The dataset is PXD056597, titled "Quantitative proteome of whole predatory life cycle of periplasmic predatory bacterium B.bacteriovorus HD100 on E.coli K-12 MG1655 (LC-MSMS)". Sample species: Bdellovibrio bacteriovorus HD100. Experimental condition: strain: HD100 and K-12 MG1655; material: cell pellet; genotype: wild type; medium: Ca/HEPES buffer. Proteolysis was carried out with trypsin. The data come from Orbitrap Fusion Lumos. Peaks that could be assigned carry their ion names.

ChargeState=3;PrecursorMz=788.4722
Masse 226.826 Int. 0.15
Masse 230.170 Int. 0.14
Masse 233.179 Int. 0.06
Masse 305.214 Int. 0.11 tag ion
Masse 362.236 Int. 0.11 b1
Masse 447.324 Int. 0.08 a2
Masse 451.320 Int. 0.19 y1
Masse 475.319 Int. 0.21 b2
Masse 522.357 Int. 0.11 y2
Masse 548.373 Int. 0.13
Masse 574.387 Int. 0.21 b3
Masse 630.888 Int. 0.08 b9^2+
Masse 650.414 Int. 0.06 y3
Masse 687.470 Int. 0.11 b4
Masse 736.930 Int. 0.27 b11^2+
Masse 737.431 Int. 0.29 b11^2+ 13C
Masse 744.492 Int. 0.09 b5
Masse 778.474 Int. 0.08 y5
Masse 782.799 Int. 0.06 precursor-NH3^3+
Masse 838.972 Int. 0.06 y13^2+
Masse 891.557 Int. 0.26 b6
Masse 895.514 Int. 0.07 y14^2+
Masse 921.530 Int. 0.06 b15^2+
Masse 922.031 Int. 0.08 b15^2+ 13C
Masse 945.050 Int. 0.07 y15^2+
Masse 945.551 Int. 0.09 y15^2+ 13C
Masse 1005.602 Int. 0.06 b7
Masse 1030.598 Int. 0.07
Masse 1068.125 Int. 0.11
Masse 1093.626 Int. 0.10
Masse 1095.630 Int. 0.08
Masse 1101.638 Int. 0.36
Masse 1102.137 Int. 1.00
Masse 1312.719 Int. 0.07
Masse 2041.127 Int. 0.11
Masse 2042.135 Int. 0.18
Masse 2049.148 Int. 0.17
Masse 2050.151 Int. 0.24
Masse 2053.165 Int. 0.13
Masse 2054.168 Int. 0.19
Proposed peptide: [TMTpro]-GIVLGFNVRPDLGAQAK[TMTpro]
Estimated probability: 60%
Other contenders: [TMTpro]-GIVIGFNVRPDLGAQAK[TMTpro] (confidence 35%)
Mass alone cannot separate the I and L versions.
Precursor neutral mass: 2362.395 Da